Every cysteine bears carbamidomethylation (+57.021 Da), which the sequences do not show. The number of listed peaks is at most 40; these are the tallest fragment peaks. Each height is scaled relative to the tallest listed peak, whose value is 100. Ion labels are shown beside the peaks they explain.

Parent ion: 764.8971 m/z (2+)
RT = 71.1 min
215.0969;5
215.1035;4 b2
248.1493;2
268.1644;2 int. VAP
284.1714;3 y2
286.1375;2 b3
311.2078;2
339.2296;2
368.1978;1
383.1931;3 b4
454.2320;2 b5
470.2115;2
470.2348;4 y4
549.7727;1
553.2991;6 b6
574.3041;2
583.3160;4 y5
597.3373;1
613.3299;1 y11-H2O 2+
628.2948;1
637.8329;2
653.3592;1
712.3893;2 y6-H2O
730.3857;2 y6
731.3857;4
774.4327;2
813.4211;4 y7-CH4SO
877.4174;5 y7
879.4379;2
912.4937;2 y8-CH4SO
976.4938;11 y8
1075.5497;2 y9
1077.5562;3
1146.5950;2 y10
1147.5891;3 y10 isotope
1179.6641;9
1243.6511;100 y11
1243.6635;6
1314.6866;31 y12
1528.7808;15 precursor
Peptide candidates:
1. DVAPAVVM(ox)FLGEHK [99%]
Precursor mass error: +2.7 ppm; Explained intensity: 81%; Taxon: Flavobacterium johnsoniae

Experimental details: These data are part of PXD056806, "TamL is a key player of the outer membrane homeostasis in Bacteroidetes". Source species: Flavobacterium johnsoniae. Protease used: trypsin. What were the spectra measured on? timsTOF Pro.